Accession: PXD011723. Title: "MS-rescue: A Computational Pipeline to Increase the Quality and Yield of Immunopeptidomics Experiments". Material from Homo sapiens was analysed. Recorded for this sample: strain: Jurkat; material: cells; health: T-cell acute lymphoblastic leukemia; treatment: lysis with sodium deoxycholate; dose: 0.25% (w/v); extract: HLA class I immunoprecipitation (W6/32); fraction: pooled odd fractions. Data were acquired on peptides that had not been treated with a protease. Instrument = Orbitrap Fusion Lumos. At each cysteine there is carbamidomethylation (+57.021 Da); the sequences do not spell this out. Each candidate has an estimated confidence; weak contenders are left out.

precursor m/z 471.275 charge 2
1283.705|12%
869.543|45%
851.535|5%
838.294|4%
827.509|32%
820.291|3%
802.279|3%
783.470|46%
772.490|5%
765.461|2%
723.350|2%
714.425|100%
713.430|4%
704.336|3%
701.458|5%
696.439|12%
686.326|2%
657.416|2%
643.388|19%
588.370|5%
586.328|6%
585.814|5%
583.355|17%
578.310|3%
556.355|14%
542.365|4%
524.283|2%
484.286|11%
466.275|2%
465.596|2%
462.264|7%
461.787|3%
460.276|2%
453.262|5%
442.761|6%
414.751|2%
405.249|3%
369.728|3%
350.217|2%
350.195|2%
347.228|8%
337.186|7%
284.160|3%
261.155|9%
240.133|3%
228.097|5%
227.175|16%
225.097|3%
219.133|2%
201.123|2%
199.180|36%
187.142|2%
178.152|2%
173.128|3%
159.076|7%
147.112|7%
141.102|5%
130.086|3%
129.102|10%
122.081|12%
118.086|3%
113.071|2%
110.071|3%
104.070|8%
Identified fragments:
y(1)	147.112
y(3)	347.228
y(4)	484.286
y(5)	583.355
y(6)	696.439
y(7)	783.470
y(8)(2+)	442.761
b(2)	159.076
y(1)-18	129.102
y(1)-17	130.086
y(4)-18	466.275
y(7)-18	765.461
b(3)-18	228.097
precursor-18(2+)	462.264
internal LVH	350.217
H immonium	110.071
Candidate: GTSLVHSLK
ID confidence: almost certain
PTMs: none
Species: Homo sapiens
Precursor neutral mass: 940.535 Da